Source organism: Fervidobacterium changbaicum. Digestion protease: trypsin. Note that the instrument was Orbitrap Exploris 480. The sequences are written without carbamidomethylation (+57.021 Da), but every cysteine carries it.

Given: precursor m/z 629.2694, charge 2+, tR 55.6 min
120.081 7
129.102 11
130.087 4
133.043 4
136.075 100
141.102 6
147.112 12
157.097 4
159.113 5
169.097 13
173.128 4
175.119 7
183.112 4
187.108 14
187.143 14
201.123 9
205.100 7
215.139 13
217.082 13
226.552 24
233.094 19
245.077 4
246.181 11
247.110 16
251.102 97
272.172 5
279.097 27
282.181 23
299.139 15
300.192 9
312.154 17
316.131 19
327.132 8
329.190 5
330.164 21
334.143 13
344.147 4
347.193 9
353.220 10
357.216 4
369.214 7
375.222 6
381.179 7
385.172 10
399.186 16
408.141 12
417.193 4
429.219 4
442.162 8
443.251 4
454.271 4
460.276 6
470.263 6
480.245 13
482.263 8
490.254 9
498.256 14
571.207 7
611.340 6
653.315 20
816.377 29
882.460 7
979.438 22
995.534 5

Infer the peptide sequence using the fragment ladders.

For the precursor at m/z 629.2694 in charge state 2+, the neutral mass is 1256.524 Da.

Reading the y ions from the C-terminus, with water plus a proton (19.018) as the start:
y1 147.112: +128.094 = K
y2 246.181: +99.069 = V
y3 375.222: +129.041 = E
y4 490.254: +115.032 = D
y5 653.315: +163.061 = Y
y6 816.377: +163.062 = Y
y7 979.438: +163.061 = Y
Spacing between the final y ion and MH+: 278.09 = a gap that fits D + Y, or F + M, or M + M(+15.99) (order open)

b series, reading in from the N-terminus, initial value a proton (1.007):
b2 279.097: +278.090 = a gap that fits D + Y, or F + M, or M + M(+15.99) (order open)
b3 442.162: +163.065 = Y

Combined: (278.090 Da)YYYDEVK. These steps give only the mass of each gap.

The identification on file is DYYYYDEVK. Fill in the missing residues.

The gap of 278.090 is DY, calculated 278.090.
Total: 1256.524 Da calculated, 1256.524 Da from the precursor.

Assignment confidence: 99%
Fragment ions:
| m/z | ion |
|---|---|
| 147.11 | y1 +K |
| 246.18 | y2 +V |
| 375.22 | y3 +E |
| 490.25 | y4 +D |
| 653.32 | y5 +Y |
| 816.38 | y6 +Y |
| 979.44 | y7 +Y |
| 279.10 | b2 +DY |
| 442.16 | b3 +Y |
| 129.10 | y1-H2O |
| 130.09 | y1-NH3 |
| 357.22 | y3-H2O |
| 251.10 | a2 |
| 217.08 | int(DE-CO) |
| 245.08 | int(DE) |
| 299.14 | int(YY-CO) |
| 327.13 | int(YY) |
| 344.15 | int(DEV) |
| 408.14 | int(YDE) |
| 571.21 | int(YYDE) |
| 136.08 | imm Y |